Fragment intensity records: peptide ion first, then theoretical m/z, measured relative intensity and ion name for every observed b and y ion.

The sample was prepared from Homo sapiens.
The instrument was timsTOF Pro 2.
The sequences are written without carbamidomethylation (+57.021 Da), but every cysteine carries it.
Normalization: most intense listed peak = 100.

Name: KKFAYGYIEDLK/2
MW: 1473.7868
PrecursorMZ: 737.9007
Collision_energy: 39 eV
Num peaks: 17
260.197 36 y(2)
375.224 100 y(3)
404.266 70 b(3)
475.303 45 b(4)
504.266 92 y(4)
617.350 86 y(5)
638.366 55 b(5)
837.435 80 y(7)
858.451 53 b(7)
971.535 35 b(8)
1000.499 36 y(8)
1071.536 48 y(9)
1100.578 35 b(9)
1215.604 39 b(10)
1218.604 17 y(10)
1328.688 77 b(11)
1346.699 42 y(11)

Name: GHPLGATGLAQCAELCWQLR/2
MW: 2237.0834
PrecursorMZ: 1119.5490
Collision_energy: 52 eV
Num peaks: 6
462.246 92 b(5)
634.331 100 b(7)
804.436 77 b(9)
875.473 37 b(10)
1363.625 76 y(10)
1363.642 39 b(14)

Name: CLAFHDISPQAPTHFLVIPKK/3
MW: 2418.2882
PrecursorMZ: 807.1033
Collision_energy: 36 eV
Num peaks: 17
274.122 51 b(2)
275.208 51 y(2)
372.261 81 y(3)
485.345 17 y(4)
584.413 54 y(5)
620.793 43 b(11)++
697.497 48 y(6)
738.440 61 y(13)++
838.498 41 y(15)++
844.565 27 y(7)
857.397 21 b(7)
861.906 50 b(15)++
918.448 82 b(16)++
964.541 48 y(17)++
1024.525 100 b(18)++
1073.594 62 y(19)++
1179.725 17 y(10)

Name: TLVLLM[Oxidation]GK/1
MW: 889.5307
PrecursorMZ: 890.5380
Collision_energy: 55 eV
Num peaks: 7
314.207 100 b(3)
427.292 65 b(4)
464.254 94 y(4)
540.376 49 b(5)
577.338 83 y(5)
676.406 96 y(6)
687.411 60 b(6)

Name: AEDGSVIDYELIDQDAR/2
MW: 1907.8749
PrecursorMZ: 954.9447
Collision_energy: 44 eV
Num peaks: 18
316.114 66 b(3)
460.167 47 b(5)
489.242 52 y(4)
559.236 76 b(6)
604.269 68 y(5)
672.320 99 b(7)
717.353 100 y(6)
787.347 62 b(8)
830.437 87 y(7)
950.410 45 b(9)
959.479 88 y(8)
1079.453 21 b(10)
1122.543 50 y(9)
1237.570 18 y(10)
1305.621 18 b(12)
1350.654 8 y(11)
1449.722 18 y(12)
1536.754 39 y(13)

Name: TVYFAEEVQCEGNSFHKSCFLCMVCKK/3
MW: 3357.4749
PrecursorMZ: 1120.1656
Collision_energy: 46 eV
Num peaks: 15
364.187 71 b(3)
582.292 51 b(5)
711.335 90 b(6)
840.377 69 b(7)
872.911 49 y(13)++
939.446 37 b(8)
1001.960 9 y(16)++
1067.504 86 b(9)
1210.526 76 y(19)++
1211.017 75 b(20)++
1260.060 66 y(20)++
1324.581 55 y(21)++
1389.102 100 y(22)++
1424.621 95 y(23)++
1498.155 37 y(24)++

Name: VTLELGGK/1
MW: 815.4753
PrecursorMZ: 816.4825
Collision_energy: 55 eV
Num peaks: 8
314.207 38 b(3)
374.240 100 y(4)
443.250 63 b(4)
503.282 92 y(5)
556.334 72 b(5)
613.356 74 b(6)
616.366 63 y(6)
717.414 44 y(7)

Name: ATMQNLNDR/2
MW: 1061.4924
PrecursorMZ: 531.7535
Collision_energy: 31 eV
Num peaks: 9
290.146 42 y(2)
404.189 37 y(3)
517.273 85 y(4)
546.234 40 b(5)
631.316 55 y(5)
659.318 24 b(6)
759.374 50 y(6)
890.415 100 y(7)
991.463 20 y(8)

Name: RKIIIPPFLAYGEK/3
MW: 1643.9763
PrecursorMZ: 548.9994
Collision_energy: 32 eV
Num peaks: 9
333.177 82 y(3)
462.745 100 y(8)++
511.271 100 y(9)++
511.371 80 b(4)
567.277 38 y(5)
624.456 54 b(5)
827.430 30 y(7)
924.483 69 y(8)
1021.535 9 y(9)

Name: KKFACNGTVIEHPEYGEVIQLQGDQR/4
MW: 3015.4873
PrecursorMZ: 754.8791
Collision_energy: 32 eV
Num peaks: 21
303.178 42 y(2)
358.688 78 y(6)++
404.266 50 b(3)
422.717 84 y(7)++
475.226 58 y(4)
479.259 47 y(8)++
603.284 100 y(5)
716.369 58 y(6)
749.376 34 b(6)
806.401 74 b(14)++
844.427 63 y(7)
887.933 99 b(15)++
916.443 45 b(16)++
949.456 71 y(16)++
957.511 20 y(8)
980.965 49 b(17)++
1030.499 50 b(18)++
1055.532 44 y(18)++
1087.041 31 b(19)++
1151.070 33 b(20)++
1248.641 45 b(11)

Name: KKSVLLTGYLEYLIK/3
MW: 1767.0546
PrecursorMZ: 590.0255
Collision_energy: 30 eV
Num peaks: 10
385.760 84 b(7)++
556.382 39 b(5)
665.387 25 y(5)
669.466 72 b(6)
698.398 100 b(12)++
778.471 36 y(6)
941.534 54 y(7)
998.556 51 y(8)
1099.603 70 y(9)
1212.688 39 y(10)

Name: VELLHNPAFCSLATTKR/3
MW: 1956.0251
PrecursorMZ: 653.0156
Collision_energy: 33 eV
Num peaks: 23
404.262 28 y(3)
468.750 39 y(8)++
505.309 39 y(4)
511.277 52 b(9)++
576.346 100 y(5)
591.292 10 b(10)++
592.345 15 b(5)
626.329 29 y(11)++
634.808 51 b(11)++
683.351 28 y(12)++
689.430 22 y(6)
706.388 41 b(6)
726.869 46 b(13)++
751.880 28 y(13)++
776.462 20 y(7)
808.422 17 y(14)++
864.964 26 y(15)++
874.478 31 b(8)
936.493 20 y(8)
1021.547 26 b(9)
1083.562 11 y(9)
1268.609 8 b(11)
1365.694 16 y(12)

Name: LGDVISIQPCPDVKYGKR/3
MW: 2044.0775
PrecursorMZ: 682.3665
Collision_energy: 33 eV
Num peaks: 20
286.140 81 b(3)
385.208 67 b(4)
481.775 63 y(8)++
498.292 27 b(5)
610.316 78 y(10)++
674.346 77 y(11)++
698.408 68 b(7)
730.888 57 y(12)++
750.462 47 y(6)
774.404 91 y(13)++
826.467 82 b(8)
830.946 45 y(14)++
865.489 34 y(7)
880.480 33 y(15)++
937.993 79 y(16)++
962.542 61 y(8)
966.504 100 y(17)++
1083.550 49 b(10)
1219.625 27 y(10)
1347.684 8 y(11)